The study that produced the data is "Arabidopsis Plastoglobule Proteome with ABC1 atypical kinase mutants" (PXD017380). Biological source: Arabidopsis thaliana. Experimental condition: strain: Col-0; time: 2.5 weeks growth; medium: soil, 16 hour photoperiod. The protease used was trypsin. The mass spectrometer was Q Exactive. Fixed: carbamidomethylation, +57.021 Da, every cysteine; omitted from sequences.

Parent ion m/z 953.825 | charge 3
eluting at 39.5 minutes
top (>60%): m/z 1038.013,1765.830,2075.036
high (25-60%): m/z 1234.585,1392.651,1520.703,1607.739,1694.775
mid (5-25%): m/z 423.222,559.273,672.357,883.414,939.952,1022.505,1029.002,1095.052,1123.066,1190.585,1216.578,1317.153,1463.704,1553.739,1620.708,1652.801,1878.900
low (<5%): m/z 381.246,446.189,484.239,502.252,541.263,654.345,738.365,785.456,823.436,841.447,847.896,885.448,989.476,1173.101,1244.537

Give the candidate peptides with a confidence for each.
LISDSVGIPVIASSGAGTPDHFSEVFEK, 0.99

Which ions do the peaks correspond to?
- y3, 423.222
- y6, 738.365
- y7, 885.448
- y8, 1022.505
- y10, 1234.585
- y12, 1392.651
- y13, 1463.704
- y14, 1520.703
- y15, 1607.739
- y16, 1694.775
- y16 2+, 847.896
- y17, 1765.830
- y17 2+, 883.414
- y18, 1878.900
- y18 2+, 939.952
- y19 2+, 989.476
- y20, 2075.036
- y20 2+, 1038.013
- y22 2+, 1123.066
- y26 2+, 1317.153
- b7, 672.357
- b8, 785.456
- y10-H2O, 1216.578
- y20-H2O 2+, 1029.002
- b7-H2O, 654.345

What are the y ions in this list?
y3, y6, y7, y8, y10, y12, y13, y14, y15, y16, y17, y18, y19, y20, y22 and y26.